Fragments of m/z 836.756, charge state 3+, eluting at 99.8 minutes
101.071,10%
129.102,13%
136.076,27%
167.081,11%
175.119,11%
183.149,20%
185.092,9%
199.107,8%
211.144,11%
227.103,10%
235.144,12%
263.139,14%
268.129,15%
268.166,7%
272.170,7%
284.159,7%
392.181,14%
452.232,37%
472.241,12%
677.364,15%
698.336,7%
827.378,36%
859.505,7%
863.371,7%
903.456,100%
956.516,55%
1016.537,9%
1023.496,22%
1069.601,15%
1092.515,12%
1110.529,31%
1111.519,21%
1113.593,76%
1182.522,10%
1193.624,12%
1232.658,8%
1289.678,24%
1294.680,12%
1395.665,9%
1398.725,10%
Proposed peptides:
  KLDDPEEPVSPSTPLPEYELPR (near certain, 99%)
Calculated monoisotopic mass: 2507.2431 Da
Explained intensity: 66%
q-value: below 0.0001
Precursor neutral mass: 2507.246 Da
Order not fixed by the main ion series: K1-D4, P5-E6, P8-V9, P11-T13, P16-E17, Y18-L20
Ion assignments:
136.076: Y immonium
167.081: internal SP-H2O
175.119: y1
183.149: internal PL-CO
185.092: internal SP
199.107: internal TP
211.144: internal PL
227.103: internal PE
272.170: y2
284.159: internal PVS
452.232: y7(2+)
472.241: b4
677.364: y5
698.336: b6
827.378: b7
903.456: y7
1016.537: y8
1023.496: b9
1092.515: b10-H2O
1110.529: b10
1113.593: y9
1395.665: b13
1398.725: y12

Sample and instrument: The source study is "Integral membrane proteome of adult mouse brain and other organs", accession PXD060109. Source species: Mus musculus. Sample details: genotype: wild type; material: intestine; extract: integral membrane fraction (carbonate-extracted); time: adult. Peptides were produced with trypsin as the protease.